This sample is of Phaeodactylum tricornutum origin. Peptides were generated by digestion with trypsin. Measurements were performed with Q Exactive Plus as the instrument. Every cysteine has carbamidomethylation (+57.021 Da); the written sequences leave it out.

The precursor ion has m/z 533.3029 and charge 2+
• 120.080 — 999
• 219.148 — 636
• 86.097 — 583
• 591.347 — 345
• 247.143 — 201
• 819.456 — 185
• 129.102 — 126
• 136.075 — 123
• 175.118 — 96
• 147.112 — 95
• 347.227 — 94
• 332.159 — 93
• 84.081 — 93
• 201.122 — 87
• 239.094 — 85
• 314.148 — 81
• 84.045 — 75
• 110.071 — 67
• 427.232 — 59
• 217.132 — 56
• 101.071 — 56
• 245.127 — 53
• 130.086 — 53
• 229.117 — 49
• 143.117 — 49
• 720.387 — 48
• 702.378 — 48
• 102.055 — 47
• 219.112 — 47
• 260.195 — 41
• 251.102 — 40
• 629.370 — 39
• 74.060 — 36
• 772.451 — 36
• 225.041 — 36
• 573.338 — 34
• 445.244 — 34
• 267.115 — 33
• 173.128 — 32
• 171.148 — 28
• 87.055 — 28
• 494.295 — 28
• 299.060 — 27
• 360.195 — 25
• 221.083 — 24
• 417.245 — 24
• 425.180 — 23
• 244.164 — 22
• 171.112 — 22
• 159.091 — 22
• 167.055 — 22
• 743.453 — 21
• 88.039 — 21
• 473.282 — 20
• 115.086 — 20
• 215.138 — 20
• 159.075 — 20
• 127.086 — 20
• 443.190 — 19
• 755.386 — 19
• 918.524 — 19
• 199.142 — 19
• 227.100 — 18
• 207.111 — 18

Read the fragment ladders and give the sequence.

The precursor is at m/z 533.3029, its charge is 2+, and its neutral mass is 1064.591 Da.

y ions in order from the C-terminus, measured from water plus a proton (19.018):
y1 147.112: +128.094 = K
y2 260.195: +113.083 = L/I
y3 347.227: +87.032 = S
y4 494.295: +147.068 = F
y5 591.347: +97.052 = P
y6 720.387: +129.040 = E
y7 819.456: +99.069 = V
y8 918.524: +99.068 = V
Going from the last y ion to the whole peptide (MH+): 147.07 = F

The sequence assigned to this spectrum is FVVEPFSIK, and its computed mass is 1064.591 Da. The steps do not tell L from I, so the letters chosen there are not shown by the ladders.

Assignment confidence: confident, 99%
Marked peaks: [(84.05, "imm. E-H2O"), (84.08, "imm. K-NH3"), (86.10, "imm. L/I"), (102.06, "imm. E"), (120.08, "imm. F"), (129.10, "y1-H2O"), (130.09, "y1-NH3"), (147.11, "y1"), (171.15, "int(VV-CO)"), (173.13, "int(SI-CO)"), (199.14, "int(VV)"), (201.12, "int(SI)"), (217.13, "int(PF-CO)"), (219.15, "a2"), (227.10, "int(EP)"), (229.12, "int(VE)"), (245.13, "int(PF)"), (247.14, "b2"), (260.20, "y2"), (314.15, "int(PFS-H2O)"), (332.16, "int(PFS)"), (347.23, "y3"), (445.24, "int(PFSI)"), (494.30, "y4"), (573.34, "y5-H2O"), (591.35, "y5"), (702.38, "y6-H2O"), (720.39, "y6"), (819.46, "y7"), (918.52, "y8")]